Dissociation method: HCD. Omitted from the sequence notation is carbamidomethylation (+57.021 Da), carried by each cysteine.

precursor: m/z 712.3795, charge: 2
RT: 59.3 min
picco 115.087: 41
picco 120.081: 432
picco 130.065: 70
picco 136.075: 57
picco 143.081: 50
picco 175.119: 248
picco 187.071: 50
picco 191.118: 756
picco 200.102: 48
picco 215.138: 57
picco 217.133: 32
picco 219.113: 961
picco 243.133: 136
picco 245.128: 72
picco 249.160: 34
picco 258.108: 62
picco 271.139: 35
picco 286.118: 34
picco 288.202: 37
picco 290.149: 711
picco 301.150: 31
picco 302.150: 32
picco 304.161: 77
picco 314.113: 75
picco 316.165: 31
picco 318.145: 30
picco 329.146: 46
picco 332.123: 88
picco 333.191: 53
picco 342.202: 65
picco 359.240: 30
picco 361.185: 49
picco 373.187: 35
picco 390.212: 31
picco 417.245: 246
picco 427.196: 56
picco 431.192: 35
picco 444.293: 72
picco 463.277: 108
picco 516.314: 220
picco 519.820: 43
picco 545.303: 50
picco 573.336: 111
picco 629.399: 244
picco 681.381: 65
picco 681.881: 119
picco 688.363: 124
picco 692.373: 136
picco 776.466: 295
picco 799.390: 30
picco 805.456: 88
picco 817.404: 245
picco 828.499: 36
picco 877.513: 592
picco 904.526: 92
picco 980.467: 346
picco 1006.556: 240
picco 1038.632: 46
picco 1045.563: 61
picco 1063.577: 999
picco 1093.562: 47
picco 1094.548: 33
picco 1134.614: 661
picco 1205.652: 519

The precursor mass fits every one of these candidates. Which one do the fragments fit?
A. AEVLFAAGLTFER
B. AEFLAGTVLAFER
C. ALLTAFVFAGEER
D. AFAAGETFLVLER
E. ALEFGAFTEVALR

The answer is D. How many b and y ions does each candidate match? 2 for A, 2 for B, 2 for C, 14 for D and 3 for E.

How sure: 0.99
Explained peaks:
115.087	internal AA-CO
120.081	immonium F
143.081	internal AA
175.119	y1
187.071	internal GE
191.118	a2
200.102	internal AAG
215.138	internal LE-CO
219.113	b2
243.133	internal LE
258.108	internal AGE
290.149	b3
304.161	y2
329.146	internal AAGE
333.191	a4
342.202	internal VLE
361.185	b4
417.245	y3
516.314	y4
629.399	y5
776.466	y6
877.513	y7
1006.556	y8
1045.563	y9-H2O
1063.577	y9
1134.614	y10
1205.652	y11